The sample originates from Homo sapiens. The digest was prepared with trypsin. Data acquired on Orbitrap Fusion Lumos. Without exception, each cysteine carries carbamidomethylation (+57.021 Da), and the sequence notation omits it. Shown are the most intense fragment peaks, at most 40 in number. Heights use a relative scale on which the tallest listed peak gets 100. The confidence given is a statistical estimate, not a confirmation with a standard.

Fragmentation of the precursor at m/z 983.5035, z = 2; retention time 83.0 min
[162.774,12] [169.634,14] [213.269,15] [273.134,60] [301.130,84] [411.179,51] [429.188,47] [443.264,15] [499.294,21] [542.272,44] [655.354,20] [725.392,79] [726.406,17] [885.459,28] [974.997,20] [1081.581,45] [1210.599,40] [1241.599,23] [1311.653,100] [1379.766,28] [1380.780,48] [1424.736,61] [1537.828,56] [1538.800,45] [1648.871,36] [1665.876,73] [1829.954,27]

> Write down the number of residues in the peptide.
16 residues in total.

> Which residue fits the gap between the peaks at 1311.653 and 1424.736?
Delta = 113.083; match: leucine or isoleucine (L/I) (residue mass 113.084).

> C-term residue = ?
It is arginine (R).

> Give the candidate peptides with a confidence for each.
HYQLLTEENIPENPLR - 0.99

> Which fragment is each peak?
a2	273.134
b2	301.130
b3-H2O	411.179
b3	429.188
y4	499.294
b4	542.272
b5	655.354
y6	725.392
b7	885.459
p-NH3²⁺	974.997
y10	1210.599
b10	1241.599
y11	1311.653
y12	1424.736
y13	1537.828
y14-NH3	1648.871
y14	1665.876

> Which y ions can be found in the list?
y4, y6, y10, y11, y12, y13 and y14.

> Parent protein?
Signal transducer and activator of transcription 2 (STAT2, P52630), residues 647 to 662.

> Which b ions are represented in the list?
b2, b3, b4, b5, b7 and b10.